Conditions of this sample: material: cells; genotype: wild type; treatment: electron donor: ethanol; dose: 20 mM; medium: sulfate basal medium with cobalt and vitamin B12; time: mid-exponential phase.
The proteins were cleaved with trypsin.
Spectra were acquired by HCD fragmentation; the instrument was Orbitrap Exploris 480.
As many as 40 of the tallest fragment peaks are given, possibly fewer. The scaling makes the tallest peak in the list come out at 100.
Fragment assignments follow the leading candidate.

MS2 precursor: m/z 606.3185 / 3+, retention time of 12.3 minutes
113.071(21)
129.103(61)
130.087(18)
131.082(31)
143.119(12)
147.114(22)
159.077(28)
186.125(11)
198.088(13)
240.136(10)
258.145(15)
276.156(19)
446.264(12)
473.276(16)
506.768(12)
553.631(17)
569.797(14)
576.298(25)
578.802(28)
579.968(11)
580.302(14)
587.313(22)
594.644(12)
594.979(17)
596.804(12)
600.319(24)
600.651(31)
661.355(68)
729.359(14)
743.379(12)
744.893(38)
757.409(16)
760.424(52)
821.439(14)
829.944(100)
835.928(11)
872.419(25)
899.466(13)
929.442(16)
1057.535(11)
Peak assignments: 147.114 = y1; 276.156 = y2; 446.264 = y4; 661.355 = y6; 760.424 = y7; 473.276 = y9++; 744.893 = y13++; 829.944 = y15++; 553.631 = y15+++; 587.313 = y16+++; 159.077 = b2; 743.379 = b7; 872.419 = b8; 929.442 = b9; 1057.535 = b10; 578.802 = b11++; 835.928 = b16++; 129.103 = y1-H2O; 130.087 = y1-NH3; 258.145 = y2-H2O; 821.439 = y15-NH3++; 198.088 = b3-H2O; 569.797 = b11-H2O++; 131.082 = a2; 600.319 = precursor-H2O+++; 600.651 = precursor-NH3+++; 186.125 = internal GK
Match: GTGIEREEGKVSQGIEK, 90%
Molecular formula: C75H129N23O29 | Monoisotopic mass: 1815.9327 Da | Bond coverage: 11 of 16 | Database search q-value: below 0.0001 | Protein: Methionine biosynthesis protein MetW (metW, A0A4P6HMF9) | Residues: 40-56 | Precursor neutral mass: 1815.934 Da | Order not shown by the fragments: G3-I4, E5-E7, S12-Q13, G14-I15